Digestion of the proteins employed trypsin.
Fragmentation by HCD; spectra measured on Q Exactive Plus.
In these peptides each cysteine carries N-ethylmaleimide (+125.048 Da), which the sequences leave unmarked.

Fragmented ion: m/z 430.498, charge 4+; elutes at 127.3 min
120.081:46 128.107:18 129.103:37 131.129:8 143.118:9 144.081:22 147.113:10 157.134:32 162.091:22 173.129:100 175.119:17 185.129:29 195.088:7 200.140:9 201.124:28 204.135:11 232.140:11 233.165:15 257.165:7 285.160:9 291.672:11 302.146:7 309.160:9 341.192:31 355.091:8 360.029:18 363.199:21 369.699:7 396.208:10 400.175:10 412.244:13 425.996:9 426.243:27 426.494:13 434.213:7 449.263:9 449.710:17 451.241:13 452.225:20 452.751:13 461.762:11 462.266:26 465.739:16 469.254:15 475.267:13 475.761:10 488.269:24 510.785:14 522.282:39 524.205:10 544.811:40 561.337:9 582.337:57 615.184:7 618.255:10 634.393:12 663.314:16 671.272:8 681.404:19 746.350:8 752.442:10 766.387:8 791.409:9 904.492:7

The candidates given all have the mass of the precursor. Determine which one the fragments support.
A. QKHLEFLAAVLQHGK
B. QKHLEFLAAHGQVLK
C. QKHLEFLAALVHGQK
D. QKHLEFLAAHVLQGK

A, which is QKHLEFLAAVLQHGK.

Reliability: 99%
Interpreted peaks: 147.11 is y1, 204.14 is y2, 341.19 is y3, 469.25 is y4, 582.34 is y5, 291.67 is y5(2+), 681.40 is y6, 752.44 is y7, 412.24 is y8(2+), 257.17 is b2, 129.10 is y1-H2O, 451.24 is y4-H2O, 452.23 is y4-NH3, 120.08 is b2-H2O(2+), 766.39 is b6-NH3, 475.27 is b8-H2O(2+), 475.76 is b8-NH3(2+), 510.79 is b9-H2O(2+), 426.00 is parent-H2O(4+), 426.24 is parent-NH3(4+), 426.49 is parent-NH3(4+)+i